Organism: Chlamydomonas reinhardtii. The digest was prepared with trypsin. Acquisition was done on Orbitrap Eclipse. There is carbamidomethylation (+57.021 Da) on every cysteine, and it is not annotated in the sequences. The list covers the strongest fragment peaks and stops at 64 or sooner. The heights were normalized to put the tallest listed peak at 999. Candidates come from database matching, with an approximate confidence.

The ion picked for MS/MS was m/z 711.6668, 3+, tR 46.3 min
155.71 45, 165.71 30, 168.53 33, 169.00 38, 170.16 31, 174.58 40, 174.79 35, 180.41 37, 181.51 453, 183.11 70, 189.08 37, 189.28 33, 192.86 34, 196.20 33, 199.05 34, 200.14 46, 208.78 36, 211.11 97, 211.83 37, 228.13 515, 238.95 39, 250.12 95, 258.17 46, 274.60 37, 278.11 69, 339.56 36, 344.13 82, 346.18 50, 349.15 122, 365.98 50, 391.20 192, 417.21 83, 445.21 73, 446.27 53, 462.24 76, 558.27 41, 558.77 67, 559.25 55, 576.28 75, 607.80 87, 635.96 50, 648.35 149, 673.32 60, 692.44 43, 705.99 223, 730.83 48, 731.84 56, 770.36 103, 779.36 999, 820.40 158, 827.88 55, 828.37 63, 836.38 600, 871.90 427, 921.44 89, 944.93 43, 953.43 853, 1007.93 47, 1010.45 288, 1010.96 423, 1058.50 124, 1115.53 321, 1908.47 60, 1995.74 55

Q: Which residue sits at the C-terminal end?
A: R = arginine.

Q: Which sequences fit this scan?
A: INYANPDMVGHTGDMAATVR
Estimated confidence: very strong, 99%
Other candidates: none close

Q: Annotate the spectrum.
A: 200.14 a2+ | 211.11 b2-NH3+ | 228.13 b2+ | 250.12 int(NY-CO) | 278.11 int(NY) | 344.13 int(PDM) | 349.15 int(NYA) | 391.20 b3+ | 445.21 b4-NH3+ | 446.27 y4+ | 462.24 b4+ | 558.27 y11++ | 559.25 b5-NH3+ | 576.28 b5+ | 607.80 y12++ | 635.96 y18+++ | 648.35 y6+ | 673.32 b6+ | 705.99 precursor-NH3+++ | 730.83 y14++ | 779.36 y15++ | 820.40 y8+ | 827.88 y16-NH3++ | 836.38 y16++ | 871.90 y17++ | 921.44 y9+ | 953.43 y18++ | 1010.45 y19++ | 1010.96 y19++ M+1 | 1058.50 y10+ | 1115.53 y11+